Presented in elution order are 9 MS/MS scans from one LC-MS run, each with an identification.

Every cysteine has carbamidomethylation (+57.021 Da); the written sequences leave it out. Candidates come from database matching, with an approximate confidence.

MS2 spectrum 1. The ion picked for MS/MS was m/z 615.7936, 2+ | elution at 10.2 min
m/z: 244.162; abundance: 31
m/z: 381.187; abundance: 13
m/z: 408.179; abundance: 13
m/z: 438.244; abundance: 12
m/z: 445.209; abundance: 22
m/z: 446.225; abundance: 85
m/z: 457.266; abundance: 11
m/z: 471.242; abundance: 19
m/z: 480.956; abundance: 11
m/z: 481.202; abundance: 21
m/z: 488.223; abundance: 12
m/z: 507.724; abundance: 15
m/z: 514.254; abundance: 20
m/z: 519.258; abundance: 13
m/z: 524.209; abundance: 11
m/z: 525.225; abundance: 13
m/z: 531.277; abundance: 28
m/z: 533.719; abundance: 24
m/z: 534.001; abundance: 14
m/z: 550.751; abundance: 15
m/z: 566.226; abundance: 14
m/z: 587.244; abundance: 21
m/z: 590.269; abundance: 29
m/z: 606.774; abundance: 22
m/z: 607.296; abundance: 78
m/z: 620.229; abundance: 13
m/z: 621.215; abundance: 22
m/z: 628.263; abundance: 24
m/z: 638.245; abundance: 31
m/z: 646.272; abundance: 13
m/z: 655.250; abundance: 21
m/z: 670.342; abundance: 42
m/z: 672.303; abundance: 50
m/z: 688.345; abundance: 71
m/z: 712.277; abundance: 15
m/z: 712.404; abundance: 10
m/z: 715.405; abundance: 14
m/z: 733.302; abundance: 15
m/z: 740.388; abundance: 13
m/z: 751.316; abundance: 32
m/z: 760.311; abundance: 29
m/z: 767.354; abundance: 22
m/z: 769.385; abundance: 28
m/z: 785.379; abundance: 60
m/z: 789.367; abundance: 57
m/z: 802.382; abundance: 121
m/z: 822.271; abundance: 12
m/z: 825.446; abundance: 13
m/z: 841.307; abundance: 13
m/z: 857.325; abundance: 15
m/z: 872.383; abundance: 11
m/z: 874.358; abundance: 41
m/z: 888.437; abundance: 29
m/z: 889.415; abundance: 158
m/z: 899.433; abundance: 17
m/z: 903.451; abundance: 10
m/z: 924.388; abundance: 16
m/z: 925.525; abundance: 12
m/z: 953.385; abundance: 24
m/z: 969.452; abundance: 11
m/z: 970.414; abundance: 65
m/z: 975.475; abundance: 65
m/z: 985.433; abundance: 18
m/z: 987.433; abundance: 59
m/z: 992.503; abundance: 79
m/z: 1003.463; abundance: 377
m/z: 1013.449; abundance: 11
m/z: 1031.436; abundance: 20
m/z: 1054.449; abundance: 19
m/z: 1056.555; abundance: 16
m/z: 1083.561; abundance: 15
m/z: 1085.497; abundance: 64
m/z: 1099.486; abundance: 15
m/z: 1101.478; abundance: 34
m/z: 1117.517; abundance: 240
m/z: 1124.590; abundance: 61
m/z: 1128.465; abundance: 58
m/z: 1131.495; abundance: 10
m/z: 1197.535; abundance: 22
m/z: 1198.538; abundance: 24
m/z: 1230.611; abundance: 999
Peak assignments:
244.162,y2 +PK
446.225,y4 +SD
688.345,y6 +EL
802.382,y7 +N
889.415,y8 +S
445.209,y8^2+
1003.463,y9 +N
1117.517,y10 +N
672.303,b6
785.379,b7 +L
987.433,b9 +SD
670.342,y6-H2O
872.383,y8-NH3
985.433,y9-H2O
1099.486,y10-H2O
550.751,y10-NH3^2+
767.354,b7-H2O
970.414,b9-NH3
607.296,parent-NH3^2+
Peptide call: INNSNELSDPK - 99%
Mods: none
Precursor mass error: -13.1 ppm
Protein match: Probable endonuclease LCL3 (PDIGIT_LOCUS14342, A0A9W4XR30)
Location: 147-157
Stretches of unproven order: S8-D9, P10-K11

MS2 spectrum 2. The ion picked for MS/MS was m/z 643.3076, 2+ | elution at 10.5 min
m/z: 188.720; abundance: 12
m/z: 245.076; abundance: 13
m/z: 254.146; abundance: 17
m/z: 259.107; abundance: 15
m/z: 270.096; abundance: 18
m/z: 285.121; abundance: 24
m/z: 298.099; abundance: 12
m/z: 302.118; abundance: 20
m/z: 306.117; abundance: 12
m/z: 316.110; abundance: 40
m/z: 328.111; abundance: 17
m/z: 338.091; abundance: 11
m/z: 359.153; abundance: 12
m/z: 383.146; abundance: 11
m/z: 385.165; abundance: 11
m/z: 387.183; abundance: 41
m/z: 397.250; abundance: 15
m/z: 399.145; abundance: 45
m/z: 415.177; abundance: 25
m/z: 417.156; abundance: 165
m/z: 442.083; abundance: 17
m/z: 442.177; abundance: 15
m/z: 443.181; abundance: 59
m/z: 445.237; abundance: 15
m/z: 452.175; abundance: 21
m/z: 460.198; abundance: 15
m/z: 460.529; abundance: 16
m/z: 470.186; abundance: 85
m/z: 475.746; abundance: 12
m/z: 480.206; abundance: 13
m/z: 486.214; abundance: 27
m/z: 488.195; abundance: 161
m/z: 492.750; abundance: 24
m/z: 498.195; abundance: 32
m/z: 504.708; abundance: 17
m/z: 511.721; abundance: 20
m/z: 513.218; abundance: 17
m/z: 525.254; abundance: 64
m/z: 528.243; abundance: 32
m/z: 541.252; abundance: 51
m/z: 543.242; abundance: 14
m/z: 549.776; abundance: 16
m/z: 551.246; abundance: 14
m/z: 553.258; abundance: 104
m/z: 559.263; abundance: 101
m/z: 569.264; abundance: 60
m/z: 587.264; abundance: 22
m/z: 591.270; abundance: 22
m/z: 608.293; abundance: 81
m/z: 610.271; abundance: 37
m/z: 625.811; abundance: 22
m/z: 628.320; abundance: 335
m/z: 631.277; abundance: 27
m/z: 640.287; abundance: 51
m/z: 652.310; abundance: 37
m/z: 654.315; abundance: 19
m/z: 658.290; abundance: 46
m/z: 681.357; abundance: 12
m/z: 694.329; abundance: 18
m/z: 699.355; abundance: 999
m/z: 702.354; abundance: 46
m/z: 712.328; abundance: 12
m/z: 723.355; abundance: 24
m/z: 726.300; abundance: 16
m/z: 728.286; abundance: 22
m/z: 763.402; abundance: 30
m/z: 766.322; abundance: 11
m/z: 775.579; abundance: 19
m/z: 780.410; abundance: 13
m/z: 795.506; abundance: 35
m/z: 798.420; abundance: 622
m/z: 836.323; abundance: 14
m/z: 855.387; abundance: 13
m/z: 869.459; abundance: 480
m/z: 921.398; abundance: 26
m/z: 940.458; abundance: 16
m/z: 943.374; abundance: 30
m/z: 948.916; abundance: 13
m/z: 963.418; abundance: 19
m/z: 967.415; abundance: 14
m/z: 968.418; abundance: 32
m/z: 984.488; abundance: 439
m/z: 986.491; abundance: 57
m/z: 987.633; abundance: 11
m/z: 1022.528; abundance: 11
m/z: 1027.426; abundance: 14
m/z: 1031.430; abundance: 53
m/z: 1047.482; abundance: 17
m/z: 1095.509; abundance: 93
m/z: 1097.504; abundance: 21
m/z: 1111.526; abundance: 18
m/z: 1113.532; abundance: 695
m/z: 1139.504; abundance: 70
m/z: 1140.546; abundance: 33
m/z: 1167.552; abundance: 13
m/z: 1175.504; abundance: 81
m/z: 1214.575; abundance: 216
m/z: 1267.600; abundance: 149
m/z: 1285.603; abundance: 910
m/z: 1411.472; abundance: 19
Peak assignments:
397.250,y3 +HIK
628.320,y5 +AC
699.355,y6 +A
798.420,y7 +V
869.459,y8 +A
984.488,y9 +D
492.750,y9^2+
1113.532,y10 +E
1214.575,y11 +T
417.156,b4
488.195,b5 +A
587.264,b6 +V
658.290,b7 +A
1139.504,b11
1095.509,y10-H2O
399.145,b4-H2O
470.186,b5-H2O
640.287,b7-H2O
504.708,b10-H2O^2+
460.198,a5
1285.603,parent
245.076,internal ED
298.099,internal EDA-H2O
316.110,internal EDA
415.177,internal EDAV
Peptide call: ATEDAVAACHIK - 99%
Mods: only the fixed ones
Precursor mass error: -9.8 ppm
Protein match: NAD(P)-binding protein (PDIGIT_LOCUS396, A0A9W4U3A2)
Location: 65-76
Stretches of unproven order: A8-C9, H10-I11

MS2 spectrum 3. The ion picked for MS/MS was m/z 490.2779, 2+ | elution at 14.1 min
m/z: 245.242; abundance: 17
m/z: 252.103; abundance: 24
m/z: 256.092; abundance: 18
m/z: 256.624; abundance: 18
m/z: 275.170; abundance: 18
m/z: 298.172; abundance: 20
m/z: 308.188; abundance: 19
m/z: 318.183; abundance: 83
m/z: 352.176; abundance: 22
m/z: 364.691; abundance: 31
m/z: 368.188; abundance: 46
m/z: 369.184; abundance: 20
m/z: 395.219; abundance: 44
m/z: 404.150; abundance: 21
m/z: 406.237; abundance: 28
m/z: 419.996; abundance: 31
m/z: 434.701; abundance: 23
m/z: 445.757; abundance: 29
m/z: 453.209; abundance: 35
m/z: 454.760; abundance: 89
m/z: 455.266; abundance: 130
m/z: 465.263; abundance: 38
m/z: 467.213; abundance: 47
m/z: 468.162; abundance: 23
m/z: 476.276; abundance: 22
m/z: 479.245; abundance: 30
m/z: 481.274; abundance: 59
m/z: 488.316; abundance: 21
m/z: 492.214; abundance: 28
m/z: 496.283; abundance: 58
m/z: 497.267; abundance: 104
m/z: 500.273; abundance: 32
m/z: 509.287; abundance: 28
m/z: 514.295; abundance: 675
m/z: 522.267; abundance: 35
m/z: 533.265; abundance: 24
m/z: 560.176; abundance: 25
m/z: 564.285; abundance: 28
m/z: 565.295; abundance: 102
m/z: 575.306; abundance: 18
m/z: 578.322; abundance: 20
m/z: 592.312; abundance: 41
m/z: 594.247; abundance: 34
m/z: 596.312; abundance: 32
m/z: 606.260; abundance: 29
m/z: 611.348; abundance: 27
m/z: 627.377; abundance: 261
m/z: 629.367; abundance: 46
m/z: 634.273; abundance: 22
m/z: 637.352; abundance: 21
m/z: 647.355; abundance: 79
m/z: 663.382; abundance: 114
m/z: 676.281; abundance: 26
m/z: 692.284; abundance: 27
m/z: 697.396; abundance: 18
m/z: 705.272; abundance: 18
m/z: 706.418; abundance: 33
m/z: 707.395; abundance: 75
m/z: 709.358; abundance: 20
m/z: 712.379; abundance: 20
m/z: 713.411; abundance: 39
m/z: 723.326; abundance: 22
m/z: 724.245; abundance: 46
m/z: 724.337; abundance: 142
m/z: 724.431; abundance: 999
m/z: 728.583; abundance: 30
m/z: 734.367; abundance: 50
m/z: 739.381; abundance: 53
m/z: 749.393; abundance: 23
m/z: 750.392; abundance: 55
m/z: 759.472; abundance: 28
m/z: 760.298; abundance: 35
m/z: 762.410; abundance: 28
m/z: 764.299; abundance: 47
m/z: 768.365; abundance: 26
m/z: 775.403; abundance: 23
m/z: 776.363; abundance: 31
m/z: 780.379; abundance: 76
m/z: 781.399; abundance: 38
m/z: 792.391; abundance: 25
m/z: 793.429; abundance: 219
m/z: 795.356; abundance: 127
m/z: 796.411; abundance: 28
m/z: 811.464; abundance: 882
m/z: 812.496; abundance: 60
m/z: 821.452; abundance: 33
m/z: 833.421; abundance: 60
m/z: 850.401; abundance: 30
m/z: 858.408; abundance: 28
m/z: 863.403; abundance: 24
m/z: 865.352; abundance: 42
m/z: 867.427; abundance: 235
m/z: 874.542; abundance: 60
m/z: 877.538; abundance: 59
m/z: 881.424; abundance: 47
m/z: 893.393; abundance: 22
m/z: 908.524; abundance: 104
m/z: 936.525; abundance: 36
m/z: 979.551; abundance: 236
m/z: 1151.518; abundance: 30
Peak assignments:
318.183,y3 +NGK
514.295,y5 +PV
627.377,y6 +L
724.431,y7 +P
811.464,y8 +S
406.237,y8^2+
908.524,y9 +P
454.760,y9^2+
497.267,y5-NH3
707.395,y7-NH3
445.757,y9-H2O^2+
481.274,parent-H2O^2+
979.551,parent
298.172,internal SPL
368.188,internal PVNG
Peptide call: APSPLPVNGK - 99%
Mods: none
Precursor mass error: -8.8 ppm
Protein match: HMG box domain-containing protein (PDIGIT_LOCUS12421, A0A9W4UPV2)
Location: 265-274
Stretches of unproven order: P6-V7, N8-K10

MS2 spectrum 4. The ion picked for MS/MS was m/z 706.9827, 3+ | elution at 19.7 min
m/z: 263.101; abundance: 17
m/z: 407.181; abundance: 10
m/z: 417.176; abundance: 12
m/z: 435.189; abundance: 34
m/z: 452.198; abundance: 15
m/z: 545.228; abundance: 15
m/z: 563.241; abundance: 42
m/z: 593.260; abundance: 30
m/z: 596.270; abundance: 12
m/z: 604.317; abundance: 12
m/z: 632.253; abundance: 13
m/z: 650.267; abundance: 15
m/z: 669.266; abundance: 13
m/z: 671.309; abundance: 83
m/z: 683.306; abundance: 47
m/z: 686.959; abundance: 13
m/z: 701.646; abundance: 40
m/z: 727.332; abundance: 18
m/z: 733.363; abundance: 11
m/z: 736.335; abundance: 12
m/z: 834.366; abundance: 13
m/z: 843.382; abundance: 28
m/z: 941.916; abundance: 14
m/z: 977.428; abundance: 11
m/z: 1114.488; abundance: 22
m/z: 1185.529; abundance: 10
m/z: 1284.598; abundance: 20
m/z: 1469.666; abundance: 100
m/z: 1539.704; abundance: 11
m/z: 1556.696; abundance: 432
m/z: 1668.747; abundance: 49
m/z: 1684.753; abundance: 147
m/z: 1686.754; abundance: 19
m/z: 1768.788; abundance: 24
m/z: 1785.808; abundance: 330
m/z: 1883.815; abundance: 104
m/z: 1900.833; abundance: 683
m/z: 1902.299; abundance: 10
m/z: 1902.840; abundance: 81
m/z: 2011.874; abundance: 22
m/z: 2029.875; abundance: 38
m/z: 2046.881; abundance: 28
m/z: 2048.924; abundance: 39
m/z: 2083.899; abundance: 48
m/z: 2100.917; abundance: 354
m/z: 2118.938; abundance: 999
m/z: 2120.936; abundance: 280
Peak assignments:
604.317,y5
733.363,y6 +E
977.428,y8 +ED
1114.488,y9 +H
1185.529,y10 +A
593.260,y10^2+
1284.598,y11 +V
671.309,y12^2+ +G
1469.666,y13 +Q
1556.696,y14 +S
1684.753,y15 +Q
1785.808,y16 +T
1900.833,y17 +D
683.306,y18^3+ +F
435.189,b4
563.241,b5 +Q
650.267,b6 +S
1768.788,y16-NH3
1883.815,y17-NH3
941.916,y17-H2O^2+
2029.875,y18-H2O
417.176,b4-H2O
545.228,b5-H2O
632.253,b6-H2O
834.366,b16-H2O^2+
2118.938,parent
263.101,internal FD
Peptide call: AFDTQSQGVAHEDEGIMQR - 99%
Mods: none
Precursor mass error: -8.2 ppm
Protein match: Uncharacterized protein (PDIGIT_LOCUS9488, A0A9W4UI53)
Location: 74-92
Stretches of unproven order: E12-D13, G15-R19

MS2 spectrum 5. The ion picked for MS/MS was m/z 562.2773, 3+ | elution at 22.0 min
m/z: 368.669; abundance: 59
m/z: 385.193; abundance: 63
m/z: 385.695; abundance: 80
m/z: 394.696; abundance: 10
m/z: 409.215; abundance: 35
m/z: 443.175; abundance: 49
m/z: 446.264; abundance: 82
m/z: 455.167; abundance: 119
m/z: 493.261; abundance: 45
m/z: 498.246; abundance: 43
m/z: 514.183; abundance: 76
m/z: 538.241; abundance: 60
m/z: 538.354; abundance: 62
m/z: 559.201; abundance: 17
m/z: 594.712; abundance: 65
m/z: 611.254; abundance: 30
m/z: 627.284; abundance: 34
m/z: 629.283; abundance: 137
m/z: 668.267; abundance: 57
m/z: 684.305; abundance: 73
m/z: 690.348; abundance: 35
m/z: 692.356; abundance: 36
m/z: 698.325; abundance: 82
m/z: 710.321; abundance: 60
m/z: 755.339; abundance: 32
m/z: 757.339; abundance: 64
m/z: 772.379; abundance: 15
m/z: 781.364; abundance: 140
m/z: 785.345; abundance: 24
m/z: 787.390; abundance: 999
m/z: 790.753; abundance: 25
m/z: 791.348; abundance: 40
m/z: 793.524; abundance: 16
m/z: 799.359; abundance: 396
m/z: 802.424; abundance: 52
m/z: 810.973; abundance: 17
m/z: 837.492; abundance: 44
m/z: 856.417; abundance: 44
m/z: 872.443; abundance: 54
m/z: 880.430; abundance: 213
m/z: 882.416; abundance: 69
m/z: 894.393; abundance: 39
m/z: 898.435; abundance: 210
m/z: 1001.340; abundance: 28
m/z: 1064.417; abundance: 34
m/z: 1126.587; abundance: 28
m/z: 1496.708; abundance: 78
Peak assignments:
446.264,y4
690.348,y6 +ED
787.390,y7 +P
627.284,b6
698.325,b7 +A
799.359,b8 +T
898.435,b9 +V
498.246,b10^2+ +P
385.193,y7-H2O^2+
385.695,y7-NH3^2+
1496.708,y14-H2O
781.364,b8-H2O
880.430,b9-H2O
443.175,internal PEDT
Peptide call: GLSMHTATVPEDTLGR - 90%
Mods: none
Precursor mass error: -8.9 ppm
Protein match: L-lactate dehydrogenase (cytochrome) (PDIGIT_LOCUS13762, A0A9W4XYV5)
Location: 474-489
Stretches of unproven order: G1-T6, E11-D12, T13-R16

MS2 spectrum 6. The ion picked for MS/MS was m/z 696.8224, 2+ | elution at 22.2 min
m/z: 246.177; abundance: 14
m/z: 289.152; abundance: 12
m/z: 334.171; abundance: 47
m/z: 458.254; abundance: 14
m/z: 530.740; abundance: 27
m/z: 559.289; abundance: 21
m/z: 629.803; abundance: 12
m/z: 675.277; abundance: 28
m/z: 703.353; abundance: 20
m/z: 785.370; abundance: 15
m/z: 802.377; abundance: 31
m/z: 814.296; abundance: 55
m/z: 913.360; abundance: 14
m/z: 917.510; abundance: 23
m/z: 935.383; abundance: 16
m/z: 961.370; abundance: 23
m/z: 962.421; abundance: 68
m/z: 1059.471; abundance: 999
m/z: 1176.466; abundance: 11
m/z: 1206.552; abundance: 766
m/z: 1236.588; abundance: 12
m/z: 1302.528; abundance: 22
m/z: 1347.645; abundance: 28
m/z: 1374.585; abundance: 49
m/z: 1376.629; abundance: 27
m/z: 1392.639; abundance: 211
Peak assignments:
246.177,y2 +VK
458.254,y4 +PD
802.377,y7 +QDT
962.421,y8 +C
1059.471,y9 +P
1206.552,y10 +F
334.171,b3 +SVF
935.383,b8
785.370,y7-NH3
1392.639,parent
Peptide call: SVFPCQDTPDVK - 90%
Mods: only the fixed ones
Precursor mass error: -6.4 ppm
Protein match: Leukotriene A(4) hydrolase (PDIGIT_LOCUS10203, A0A9W4UJG7)
Location: 255-266
Stretches of unproven order: S1-V2, Q6-T8, P9-D10, V11-K12

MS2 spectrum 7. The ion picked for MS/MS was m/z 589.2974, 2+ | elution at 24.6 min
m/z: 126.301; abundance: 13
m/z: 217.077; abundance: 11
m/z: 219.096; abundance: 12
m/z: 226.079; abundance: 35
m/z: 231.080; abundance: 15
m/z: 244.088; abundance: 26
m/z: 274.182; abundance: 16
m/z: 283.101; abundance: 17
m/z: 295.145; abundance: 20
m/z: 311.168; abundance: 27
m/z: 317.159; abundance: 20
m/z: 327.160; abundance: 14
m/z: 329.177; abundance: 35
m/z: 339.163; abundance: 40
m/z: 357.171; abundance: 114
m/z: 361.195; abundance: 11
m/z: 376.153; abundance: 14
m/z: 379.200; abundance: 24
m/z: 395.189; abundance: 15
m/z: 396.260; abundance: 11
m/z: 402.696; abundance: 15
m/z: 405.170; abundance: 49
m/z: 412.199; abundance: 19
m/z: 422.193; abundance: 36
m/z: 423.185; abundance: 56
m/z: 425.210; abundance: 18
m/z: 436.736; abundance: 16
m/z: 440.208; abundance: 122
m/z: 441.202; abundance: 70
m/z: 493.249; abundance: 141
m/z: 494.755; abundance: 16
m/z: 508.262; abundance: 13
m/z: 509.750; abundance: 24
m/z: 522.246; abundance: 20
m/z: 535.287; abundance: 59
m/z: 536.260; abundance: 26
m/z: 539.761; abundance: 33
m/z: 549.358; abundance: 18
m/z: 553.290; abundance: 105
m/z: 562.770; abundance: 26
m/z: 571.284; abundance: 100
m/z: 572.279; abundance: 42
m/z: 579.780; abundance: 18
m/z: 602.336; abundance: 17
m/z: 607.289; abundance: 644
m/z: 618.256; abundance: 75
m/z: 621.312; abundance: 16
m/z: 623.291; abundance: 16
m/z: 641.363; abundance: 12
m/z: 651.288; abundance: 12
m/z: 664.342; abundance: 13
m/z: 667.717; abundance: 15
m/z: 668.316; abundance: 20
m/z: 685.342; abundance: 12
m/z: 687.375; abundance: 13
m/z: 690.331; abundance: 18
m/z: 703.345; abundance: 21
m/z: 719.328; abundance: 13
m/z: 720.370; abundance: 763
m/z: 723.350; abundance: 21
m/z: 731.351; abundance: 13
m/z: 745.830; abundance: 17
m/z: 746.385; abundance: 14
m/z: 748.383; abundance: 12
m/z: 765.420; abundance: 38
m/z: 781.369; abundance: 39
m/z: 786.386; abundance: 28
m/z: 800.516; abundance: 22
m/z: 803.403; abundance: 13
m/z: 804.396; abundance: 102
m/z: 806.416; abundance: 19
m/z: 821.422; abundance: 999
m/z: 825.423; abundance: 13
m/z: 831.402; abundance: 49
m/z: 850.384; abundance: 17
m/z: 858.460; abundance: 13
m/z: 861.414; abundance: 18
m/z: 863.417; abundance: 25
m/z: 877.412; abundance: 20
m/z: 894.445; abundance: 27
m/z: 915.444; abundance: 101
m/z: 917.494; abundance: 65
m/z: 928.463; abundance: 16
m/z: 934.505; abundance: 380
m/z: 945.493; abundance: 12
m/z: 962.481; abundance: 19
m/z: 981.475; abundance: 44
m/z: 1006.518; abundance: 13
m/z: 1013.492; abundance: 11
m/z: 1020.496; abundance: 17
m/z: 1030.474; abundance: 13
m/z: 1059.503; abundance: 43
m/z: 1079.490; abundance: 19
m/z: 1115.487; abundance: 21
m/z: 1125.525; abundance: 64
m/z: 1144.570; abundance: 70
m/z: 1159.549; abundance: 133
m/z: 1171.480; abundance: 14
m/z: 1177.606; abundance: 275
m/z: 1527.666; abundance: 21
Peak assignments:
379.200,y3 +FGR
493.249,y4 +N
607.289,y5 +N
720.370,y6 +L
821.422,y7 +T
934.505,y8 +L
244.088,b2 +EN
357.171,b3 +L
685.342,b6 +TLN
361.195,y3-H2O
703.345,y6-NH3
803.403,y7-H2O
804.396,y7-NH3
402.696,y7-NH3^2+
917.494,y8-NH3
226.079,b2-H2O
339.163,b3-H2O
440.208,b4-H2O
441.202,b4-NH3
553.290,b5-H2O
668.316,b6-NH3
781.369,b7-H2O
928.463,b8-H2O
329.177,a3
Peptide call: ENLTLNNFGR - 99%
Mods: none
Precursor mass error: -7.2 ppm
Protein match: Protein transport protein SEC31 (PDIGIT_LOCUS12318, A0A9W4XVD1)
Location: 202-211
Stretches of unproven order: E1-N2, F8-R10

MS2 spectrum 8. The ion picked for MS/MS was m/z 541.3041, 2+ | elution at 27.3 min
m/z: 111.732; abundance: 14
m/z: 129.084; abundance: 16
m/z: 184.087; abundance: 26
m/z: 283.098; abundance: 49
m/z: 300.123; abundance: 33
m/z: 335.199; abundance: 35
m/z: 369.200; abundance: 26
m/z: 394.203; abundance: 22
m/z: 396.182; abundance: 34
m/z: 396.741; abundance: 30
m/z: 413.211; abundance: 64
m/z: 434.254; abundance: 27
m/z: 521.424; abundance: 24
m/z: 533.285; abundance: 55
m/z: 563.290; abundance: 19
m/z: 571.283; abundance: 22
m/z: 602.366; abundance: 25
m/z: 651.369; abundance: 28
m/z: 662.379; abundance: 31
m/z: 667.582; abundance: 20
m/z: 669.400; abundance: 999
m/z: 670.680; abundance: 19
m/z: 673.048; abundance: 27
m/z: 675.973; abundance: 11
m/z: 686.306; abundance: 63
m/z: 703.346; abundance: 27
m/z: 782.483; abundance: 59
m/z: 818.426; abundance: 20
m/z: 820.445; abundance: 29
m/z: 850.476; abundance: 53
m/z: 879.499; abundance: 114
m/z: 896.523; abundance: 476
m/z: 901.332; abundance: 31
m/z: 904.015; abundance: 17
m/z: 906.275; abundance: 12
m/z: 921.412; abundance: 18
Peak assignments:
669.400,y6
782.483,y7 +L
896.523,y8 +N
413.211,b4
850.476,b8
879.499,y8-NH3
396.182,b4-NH3
Peptide call: GQNLPNLLGR - 90%
Mods: none
Precursor mass error: -9.6 ppm
Protein match: Cation efflux protein transmembrane domain-containing protein (PDIGIT_LOCUS6823, A0A9W4UDL7)
Location: 41-50
Stretches of unproven order: G1-Q2, P5-L8, G9-R10

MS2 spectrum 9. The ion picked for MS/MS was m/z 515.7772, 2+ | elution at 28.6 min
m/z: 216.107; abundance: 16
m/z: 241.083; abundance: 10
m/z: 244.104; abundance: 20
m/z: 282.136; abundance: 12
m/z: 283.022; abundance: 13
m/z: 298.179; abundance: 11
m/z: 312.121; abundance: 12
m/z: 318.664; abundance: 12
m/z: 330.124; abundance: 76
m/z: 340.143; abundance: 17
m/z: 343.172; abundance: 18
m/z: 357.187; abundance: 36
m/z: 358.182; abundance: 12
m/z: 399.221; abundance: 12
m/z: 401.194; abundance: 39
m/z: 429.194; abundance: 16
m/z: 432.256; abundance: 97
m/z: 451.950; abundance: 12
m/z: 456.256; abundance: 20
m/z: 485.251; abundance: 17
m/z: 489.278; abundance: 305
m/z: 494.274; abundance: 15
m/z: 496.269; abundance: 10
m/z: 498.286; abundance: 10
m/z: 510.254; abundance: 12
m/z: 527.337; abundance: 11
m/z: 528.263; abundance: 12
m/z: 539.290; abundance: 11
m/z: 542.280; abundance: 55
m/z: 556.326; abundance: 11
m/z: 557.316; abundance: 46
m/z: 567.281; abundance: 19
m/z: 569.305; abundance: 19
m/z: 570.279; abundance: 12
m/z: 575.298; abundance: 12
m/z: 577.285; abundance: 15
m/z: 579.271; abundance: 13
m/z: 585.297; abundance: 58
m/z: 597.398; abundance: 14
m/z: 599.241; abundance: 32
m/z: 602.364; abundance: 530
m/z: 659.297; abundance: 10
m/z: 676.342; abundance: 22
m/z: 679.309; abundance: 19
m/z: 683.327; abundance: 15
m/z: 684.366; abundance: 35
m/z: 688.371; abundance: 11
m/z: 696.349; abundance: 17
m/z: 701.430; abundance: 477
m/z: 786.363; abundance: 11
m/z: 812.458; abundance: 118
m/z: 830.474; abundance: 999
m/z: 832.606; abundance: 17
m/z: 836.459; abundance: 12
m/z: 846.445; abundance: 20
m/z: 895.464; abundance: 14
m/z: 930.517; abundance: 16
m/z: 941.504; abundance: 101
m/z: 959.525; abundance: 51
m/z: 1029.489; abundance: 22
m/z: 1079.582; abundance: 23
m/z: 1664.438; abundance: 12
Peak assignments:
432.256,y3 +WVK
489.278,y4 +G
602.364,y5 +L
701.430,y6 +V
830.474,y7 +E
959.525,y8 +E
330.124,b3 +AEE
429.194,b4 +V
542.280,b5 +L
812.458,y7-H2O
941.504,y8-H2O
312.121,b3-H2O
343.172,internal GWV
357.187,internal LGW
399.221,internal EVLG
456.256,internal VLGW
Peptide call: AEEVLGWVK - 99%
Mods: none
Precursor mass error: -9.4 ppm
Protein match: NAD-dependent epimerase/dehydratase domain-containing protein (PDIGIT_LOCUS13286, A0A9W4XW06)
Location: 317-325
Stretches of unproven order: W7-K9

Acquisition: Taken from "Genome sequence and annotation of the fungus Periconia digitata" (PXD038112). Species sampled: Periconia digitata. Conditions of this sample: strain: Y3 (CNCM I-4278); material: mycelium. The proteins underwent trypsin digestion. Instrument of acquisition: timsTOF Pro.